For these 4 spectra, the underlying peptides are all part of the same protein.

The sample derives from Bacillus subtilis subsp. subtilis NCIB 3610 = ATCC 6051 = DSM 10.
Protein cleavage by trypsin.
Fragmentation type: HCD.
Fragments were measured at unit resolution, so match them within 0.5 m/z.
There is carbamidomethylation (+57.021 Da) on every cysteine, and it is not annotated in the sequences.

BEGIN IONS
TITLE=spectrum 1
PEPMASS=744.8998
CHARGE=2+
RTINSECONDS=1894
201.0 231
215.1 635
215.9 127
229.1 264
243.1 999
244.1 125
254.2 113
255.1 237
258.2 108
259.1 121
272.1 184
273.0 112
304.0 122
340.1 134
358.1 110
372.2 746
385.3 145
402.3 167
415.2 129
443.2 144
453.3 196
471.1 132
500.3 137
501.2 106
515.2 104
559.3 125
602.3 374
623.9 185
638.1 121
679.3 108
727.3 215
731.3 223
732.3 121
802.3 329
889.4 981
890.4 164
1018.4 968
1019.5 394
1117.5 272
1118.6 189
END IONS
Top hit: LEEVESAESIVKR (99%)
Ion assignments: 215.1 (a2), 243.1 (b2), 372.2 (b3), 402.3 (y3), 443.2 (a4), 453.3 (b4-H2O), 471.1 (b4), 515.2 (y4), 559.3 (y10^2), 602.3 (y5), 623.9 (y11^2), 731.3 (y6), 732.3 (y6 isotope), 802.3 (y7), 889.4 (y8), 890.4 (y8 isotope), 1018.4 (y9), 1019.5 (y9 isotope), 1117.5 (y10), 1118.6 (y10 isotope)

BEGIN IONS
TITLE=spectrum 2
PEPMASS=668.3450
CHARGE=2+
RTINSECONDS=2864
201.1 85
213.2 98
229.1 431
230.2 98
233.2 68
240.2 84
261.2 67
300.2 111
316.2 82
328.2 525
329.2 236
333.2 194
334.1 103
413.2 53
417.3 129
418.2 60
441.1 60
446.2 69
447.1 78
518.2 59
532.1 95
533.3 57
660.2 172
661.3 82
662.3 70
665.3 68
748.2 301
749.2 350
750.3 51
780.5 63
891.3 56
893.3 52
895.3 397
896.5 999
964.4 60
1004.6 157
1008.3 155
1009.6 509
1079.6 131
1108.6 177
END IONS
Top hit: IDVLFSEDLER (99%)
Ion assignments: 201.1 (a2), 229.1 (b2), 300.2 (a3), 328.2 (b3), 413.2 (a4), 417.3 (y3), 441.1 (b4), 532.1 (y4), 660.2 (precursor-NH3^2), 748.2 (y6), 891.3 (a8), 895.3 (y7), 1008.3 (y8)

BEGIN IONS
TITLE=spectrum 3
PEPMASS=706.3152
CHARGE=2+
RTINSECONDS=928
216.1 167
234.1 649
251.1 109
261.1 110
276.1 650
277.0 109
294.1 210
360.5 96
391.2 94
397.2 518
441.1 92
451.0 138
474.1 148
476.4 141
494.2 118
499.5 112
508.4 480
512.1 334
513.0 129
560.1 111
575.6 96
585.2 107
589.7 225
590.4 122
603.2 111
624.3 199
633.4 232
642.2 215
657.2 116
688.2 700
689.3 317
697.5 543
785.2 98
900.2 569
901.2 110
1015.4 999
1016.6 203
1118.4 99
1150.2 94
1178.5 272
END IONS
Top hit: HREAYQDDYSK (99%)
Ion assignments: 216.1 (y2-H2O), 234.1 (y2), 276.1 (b2-H2O), 294.1 (b2), 397.2 (y3), 476.4 (b4-H2O), 494.2 (b4), 508.4 (b8^2), 512.1 (y4), 513.0 (y4 isotope), 589.7 (b9^2), 633.4 (b10^2), 657.2 (b5), 697.5 (precursor-H2O^2), 785.2 (b6), 900.2 (b7), 901.2 (b7 isotope), 1015.4 (b8), 1118.4 (y9), 1178.5 (b9)

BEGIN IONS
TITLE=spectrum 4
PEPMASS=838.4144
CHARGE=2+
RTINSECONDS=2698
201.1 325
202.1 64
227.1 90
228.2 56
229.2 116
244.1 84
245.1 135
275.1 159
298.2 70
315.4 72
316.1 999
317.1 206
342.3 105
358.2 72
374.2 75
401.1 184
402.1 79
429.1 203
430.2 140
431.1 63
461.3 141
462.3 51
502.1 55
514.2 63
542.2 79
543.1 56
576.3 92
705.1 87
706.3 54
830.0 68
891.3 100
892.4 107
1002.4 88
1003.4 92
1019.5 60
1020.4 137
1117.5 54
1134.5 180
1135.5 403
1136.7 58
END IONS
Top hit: AEDLLDQWEDSVKK (99%)
Ion assignments: 201.1 (b2), 275.1 (y2), 316.1 (b3), 374.2 (y3), 401.1 (a4), 429.1 (b4), 461.3 (y4), 462.3 (y4 isotope), 514.2 (a5), 542.2 (b5), 576.3 (y5), 705.1 (y6), 891.3 (y7), 1002.4 (y8-NH3), 1019.5 (y8), 1117.5 (y9-NH3), 1134.5 (y9)

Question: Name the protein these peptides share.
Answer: Glutamate synthase [NADPH] large chain (gltA, P39812).